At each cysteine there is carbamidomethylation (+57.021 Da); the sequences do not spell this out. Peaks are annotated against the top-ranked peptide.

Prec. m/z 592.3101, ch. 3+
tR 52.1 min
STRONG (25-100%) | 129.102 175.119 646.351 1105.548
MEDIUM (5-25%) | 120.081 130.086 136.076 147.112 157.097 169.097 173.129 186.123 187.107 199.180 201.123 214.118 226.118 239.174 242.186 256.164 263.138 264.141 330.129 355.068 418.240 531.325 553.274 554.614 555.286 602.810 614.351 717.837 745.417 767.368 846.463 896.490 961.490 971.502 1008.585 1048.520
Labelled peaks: 175.119 -> y_1, 242.186 -> b_2, 330.129 -> internal VDD, 418.240 -> y_3, 531.325 -> y_4, 553.274 -> y_10^2+, 554.614 -> y_15^3+, 602.810 -> y_11^2+, 646.351 -> y_5, 717.837 -> y_13^2+, 745.417 -> y_6, 767.368 -> y_14^2+, 846.463 -> y_7, 961.490 -> y_8, 1048.520 -> y_9, 1105.548 -> y_10
Proposed peptide: LKVDDVGSDTVDLKDR
Chance of being right: 0.99
Alternative assignments: none
Modified residues: none
Chemical formula: C74H127N21O29
Calculated mass: 1773.9109 Da
Mass error: -1.3 ppm
Bonds covered: 13 of 15
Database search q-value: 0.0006
Measured neutral mass: 1773.908 Da

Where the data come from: The peptides result from digestion with trypsin. Instrument of acquisition: Q Exactive HF.